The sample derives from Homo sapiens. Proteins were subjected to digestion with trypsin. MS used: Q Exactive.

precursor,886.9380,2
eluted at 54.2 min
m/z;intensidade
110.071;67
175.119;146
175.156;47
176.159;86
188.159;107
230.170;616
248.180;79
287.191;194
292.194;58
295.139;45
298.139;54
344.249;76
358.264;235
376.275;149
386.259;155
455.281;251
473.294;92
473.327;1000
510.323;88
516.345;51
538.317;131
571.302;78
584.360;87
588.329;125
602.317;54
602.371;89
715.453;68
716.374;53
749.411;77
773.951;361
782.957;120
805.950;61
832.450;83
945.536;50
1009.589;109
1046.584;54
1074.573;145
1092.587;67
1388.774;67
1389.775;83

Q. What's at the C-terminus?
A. Lysine (K)

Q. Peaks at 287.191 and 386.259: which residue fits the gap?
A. Gap 99.068: valine (V), residue mass 99.068.

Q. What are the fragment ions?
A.
376.275	y1
473.327	y2
602.371	y3
715.453	y4
287.191	b1
386.259	b2
584.360	y3-H2O
1009.589	y7-CH4SO
455.281	b3-H3PO4
602.317	b4-H3PO4
358.264	a2
230.170	tag ion

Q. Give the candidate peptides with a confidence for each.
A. [TMT6plex]-GVS[Phospho]M[Oxidation]PNM[Oxidation]LEPK[TMT6plex] 99%

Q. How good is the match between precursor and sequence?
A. The computed m/z is 886.9400; the error is therefore -2.3 ppm.

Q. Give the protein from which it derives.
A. Actin-binding LIM protein 1 (ABLIM1, O14639), residues 704 to 714.

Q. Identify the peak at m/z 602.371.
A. Identity of m/z 602.371: y3 - the last 3 residues (EPK), charge 1+.